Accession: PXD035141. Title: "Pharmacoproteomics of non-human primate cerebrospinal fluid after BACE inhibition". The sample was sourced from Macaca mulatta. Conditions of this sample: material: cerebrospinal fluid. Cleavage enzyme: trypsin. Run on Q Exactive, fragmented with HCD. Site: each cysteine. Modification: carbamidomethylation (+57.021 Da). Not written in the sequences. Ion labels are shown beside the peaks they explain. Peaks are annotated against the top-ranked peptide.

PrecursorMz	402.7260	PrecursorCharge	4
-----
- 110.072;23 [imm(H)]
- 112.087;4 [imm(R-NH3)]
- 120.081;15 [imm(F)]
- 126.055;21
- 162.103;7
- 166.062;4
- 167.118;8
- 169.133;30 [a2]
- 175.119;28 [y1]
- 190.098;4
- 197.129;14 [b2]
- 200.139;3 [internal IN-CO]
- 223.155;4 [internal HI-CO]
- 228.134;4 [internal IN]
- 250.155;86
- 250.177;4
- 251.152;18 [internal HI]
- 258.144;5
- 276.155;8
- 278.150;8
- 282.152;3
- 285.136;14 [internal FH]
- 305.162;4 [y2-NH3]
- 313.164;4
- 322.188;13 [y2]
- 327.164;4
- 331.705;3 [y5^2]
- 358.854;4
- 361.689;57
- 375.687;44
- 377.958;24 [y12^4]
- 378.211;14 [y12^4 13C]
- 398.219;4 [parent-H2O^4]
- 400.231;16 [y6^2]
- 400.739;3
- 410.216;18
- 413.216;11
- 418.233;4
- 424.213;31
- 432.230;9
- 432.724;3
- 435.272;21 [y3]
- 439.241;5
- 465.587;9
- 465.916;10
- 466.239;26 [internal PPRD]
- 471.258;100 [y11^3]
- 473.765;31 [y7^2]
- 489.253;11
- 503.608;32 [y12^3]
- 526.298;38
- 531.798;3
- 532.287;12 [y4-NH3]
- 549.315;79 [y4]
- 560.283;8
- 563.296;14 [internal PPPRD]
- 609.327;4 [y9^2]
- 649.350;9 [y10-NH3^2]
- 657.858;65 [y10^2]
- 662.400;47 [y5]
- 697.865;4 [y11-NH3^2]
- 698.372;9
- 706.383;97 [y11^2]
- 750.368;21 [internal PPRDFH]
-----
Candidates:
#1 VPPPRDFHINLFR (prob. 0.99)
Molecular formula: C76H114N22O17 | Calculated mass: 1606.8732 Da | Intensity explained: 64% | Bond coverage: 11 of 12 | Protein: Complement C2 (EGK_14737, A0A8J8XKY4)